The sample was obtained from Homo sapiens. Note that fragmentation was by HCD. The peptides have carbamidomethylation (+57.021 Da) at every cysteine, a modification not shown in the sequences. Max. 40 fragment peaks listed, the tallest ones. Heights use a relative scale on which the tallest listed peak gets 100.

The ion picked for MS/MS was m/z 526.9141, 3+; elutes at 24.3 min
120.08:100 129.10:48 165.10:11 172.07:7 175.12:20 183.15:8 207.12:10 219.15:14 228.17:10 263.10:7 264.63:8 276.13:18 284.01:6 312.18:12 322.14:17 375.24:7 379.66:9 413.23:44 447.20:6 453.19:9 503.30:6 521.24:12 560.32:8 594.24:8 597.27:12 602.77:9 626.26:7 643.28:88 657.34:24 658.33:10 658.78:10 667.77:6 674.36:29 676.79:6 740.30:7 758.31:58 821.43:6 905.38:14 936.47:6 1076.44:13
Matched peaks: {"y1": 175.12, "y2": 312.18, "y3": 413.23, "y3++": 207.12, "y4++": 264.63, "y5": 643.28, "y5++": 322.14, "y6": 758.31, "y6++": 379.66, "y7": 905.38, "y7++": 453.19, "y9": 1076.44, "b2": 228.17, "b3": 375.24, "b4": 503.30, "b5": 560.32, "b6": 674.36, "b7": 821.43, "b8": 936.47, "y5-NH3": 626.26, "y6-H2O": 740.30, "y10-NH3++": 594.24, "y11-NH3++": 667.77, "b6-NH3": 657.34, "p-NH3+++": 521.24, "internal GN": 172.07, "internal FD": 263.10, "internal FQ": 276.13, "internal FQGN": 447.20, "immonium F": 120.08}
Putative IDs:
1. KVFQGNFDN[Deamidated]DTHR (prob. 0.99)
Formula: C68H99N21O23; Theoretical neutral mass: 1577.7223 Da; Precursor mass error: -1.1 ppm; Intensity explained: 81%; Bonds covered: 11 of 12; Protein match: EGF-like repeat and discoidin I-like domain-containing protein 3 (EDIL3, O43854); Location: 431-443; Species: Homo sapiens; Neutral mass: 1577.720 Da; Order taken from the database: K1-V2